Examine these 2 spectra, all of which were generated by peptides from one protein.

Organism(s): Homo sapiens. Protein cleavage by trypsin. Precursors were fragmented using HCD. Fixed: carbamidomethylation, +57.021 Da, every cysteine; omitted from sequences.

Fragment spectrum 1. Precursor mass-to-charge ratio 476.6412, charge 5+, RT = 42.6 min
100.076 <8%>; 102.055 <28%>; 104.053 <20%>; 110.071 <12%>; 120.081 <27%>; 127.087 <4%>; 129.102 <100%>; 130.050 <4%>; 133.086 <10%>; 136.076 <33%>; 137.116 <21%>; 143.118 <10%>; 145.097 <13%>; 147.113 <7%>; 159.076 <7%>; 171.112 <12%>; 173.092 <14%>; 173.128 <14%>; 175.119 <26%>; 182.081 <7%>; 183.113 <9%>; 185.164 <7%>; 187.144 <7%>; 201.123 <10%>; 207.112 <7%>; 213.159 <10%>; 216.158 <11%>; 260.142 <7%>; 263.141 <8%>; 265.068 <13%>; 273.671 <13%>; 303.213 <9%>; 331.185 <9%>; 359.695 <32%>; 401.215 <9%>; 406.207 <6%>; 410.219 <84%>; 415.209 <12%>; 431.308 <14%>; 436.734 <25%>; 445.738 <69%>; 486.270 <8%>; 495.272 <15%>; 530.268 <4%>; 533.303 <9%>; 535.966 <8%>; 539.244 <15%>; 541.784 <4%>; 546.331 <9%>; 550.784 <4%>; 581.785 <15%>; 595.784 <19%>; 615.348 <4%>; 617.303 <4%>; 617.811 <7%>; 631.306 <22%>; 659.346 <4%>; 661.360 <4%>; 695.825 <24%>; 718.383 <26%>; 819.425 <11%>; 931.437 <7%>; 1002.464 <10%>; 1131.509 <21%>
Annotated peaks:
- y1 +R, 175.119
- y2 +K, 303.213
- y3 +K, 431.308
- y3++, 216.158
- y4 +D, 546.331
- y4++, 273.671
- y5 +D, 661.360
- y5++, 331.185
- y6 +G, 718.383
- y6++, 359.695
- y7 +T, 819.425
- y7++, 410.219
- y8++ +A, 445.738
- y9++ +V, 495.272
- b2 +MK, 260.142
- b8++, 539.244
- b9++ +L, 595.784
- b10++ +A, 631.306
- b11++ +E, 695.825
- y7-H2O++, 401.215
- y8-H2O++, 436.734
- y9-H2O++, 486.270
- y10-H2O++, 550.784
- VA-CO internal, 143.118
- AT-CO internal, 145.097
- TG internal, 159.076
- VA internal, 171.112
- AT internal, 173.092
- immonium E, 102.055
- immonium M, 104.053
- immonium Y, 136.076
Proposed peptide: MKGDYYRYLAEVATGDDKKR
Probability: 0.98

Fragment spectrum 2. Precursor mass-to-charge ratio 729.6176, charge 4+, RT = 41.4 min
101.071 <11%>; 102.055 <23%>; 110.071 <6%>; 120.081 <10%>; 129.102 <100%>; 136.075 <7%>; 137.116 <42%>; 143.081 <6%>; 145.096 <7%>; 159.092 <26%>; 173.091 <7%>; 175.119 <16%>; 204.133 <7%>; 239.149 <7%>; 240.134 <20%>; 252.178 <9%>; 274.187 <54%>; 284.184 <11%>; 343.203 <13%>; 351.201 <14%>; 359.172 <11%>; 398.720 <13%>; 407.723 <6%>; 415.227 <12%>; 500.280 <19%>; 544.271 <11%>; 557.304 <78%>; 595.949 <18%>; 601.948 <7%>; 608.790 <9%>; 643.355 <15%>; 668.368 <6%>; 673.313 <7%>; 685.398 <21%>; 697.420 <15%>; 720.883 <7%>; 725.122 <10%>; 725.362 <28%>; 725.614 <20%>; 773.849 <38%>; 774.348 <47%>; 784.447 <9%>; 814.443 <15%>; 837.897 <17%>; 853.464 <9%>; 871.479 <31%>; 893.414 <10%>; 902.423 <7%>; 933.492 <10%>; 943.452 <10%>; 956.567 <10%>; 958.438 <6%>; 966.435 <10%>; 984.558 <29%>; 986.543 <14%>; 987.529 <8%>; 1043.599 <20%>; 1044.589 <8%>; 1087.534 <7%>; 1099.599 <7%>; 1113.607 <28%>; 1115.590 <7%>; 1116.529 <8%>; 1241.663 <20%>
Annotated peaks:
- y1 +R, 175.119
- y2 +V, 274.187
- y4 +PE, 500.280
- y5 +G, 557.304
- y6 +K, 685.398
- y6++, 343.203
- y7 +E, 814.443
- y7++, 407.723
- y10 +GSE, 1087.534
- y10++, 544.271
- y11++ +E, 608.790
- y12++ +E, 673.313
- y14++ +SN, 773.849
- y15++ +K, 837.897
- y17++ +EQ, 966.435
- b2 +AA, 143.081
- b6, 697.420
- b7 +S, 784.447
- b8 +S, 871.479
- b9 +I, 984.558
- b10 +E, 1113.607
- b11 +Q, 1241.663
- y6-NH3, 668.368
- y7-H2O++, 398.720
- y16-NH3++, 893.414
- b8-H2O, 853.464
- a9, 956.567
- prec-H2O++++, 725.122
- prec-NH3++++, 725.362
- immonium Q, 101.071
- immonium E, 102.055
- immonium W, 159.092
- prec-NH3++++ 13C, 725.614
- y14++ 13C, 774.348
Proposed peptide: AAWRVLSSIEQKSNEEGSEEKGPEVR
Probability: 0.99

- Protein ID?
  14-3-3 protein sigma (SFN, P31947).

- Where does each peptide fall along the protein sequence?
  AAWRVLSSIEQKSNEEGSEEKGPEVR (57-82), MKGDYYRYLAEVATGDDKKR (123-142).

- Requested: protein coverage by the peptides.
  The protein has 248 residues and they cover 46 of them (19%).